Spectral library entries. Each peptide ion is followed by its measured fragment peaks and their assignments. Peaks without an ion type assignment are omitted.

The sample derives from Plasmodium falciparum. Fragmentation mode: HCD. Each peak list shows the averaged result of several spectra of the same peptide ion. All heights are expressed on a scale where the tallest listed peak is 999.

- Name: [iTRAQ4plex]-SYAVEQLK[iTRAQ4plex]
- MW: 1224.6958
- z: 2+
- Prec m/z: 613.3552
m/e  Rel. Int.  assignment
136.076  454  Y immonium
145.109  673  intact tag
204.147  129  a1
232.142  302  b1
291.217  999  y1
395.207  190  b2
404.302  371  y2
438.250  92  a3
466.245  546  b3
515.334  161  y3-NH3
532.362  254  y3
565.314  210  b4
661.405  317  y4
694.358  131  b5
760.474  202  y5
822.417  91  b6
831.512  174  y6
994.582  118  y7
END
Chance of being right: 99%

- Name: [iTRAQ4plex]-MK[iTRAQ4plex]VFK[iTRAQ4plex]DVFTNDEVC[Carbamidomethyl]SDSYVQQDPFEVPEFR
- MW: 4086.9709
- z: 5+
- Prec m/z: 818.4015
m/e  Rel. Int.  assignment
133.043  195  C(cam) immonium
136.076  808  Y immonium
175.119  159  y1
217.134  211  internal PF-CO
228.135  134  internal VQ
244.093  147  internal QD
245.129  140  internal PF
274.645  132  y4(2+)
322.189  264  y2
372.152  110  internal QQD
374.171  206  internal PFE
510.761  128  y8(2+)
531.258  154  y4-NH3
548.283  965  y4
586.659  329  b11(3+)
591.359  313  b6(2+)
629.674  286  b12(3+)
640.894  164  b7(2+)
647.353  328  y5
714.426  153  b8(2+)
776.395  250  y6
821.973  108  b10(2+)
822.477  138  b10(2+) iso1
879.487  621  b11(2+)
923.465  181  y7
944.008  999  b12(2+)
993.544  428  b13(2+)
1020.515  876  y8
1135.544  168  y9
1209.095  127  b17-H2O(2+)
END
Chance of being right: 99%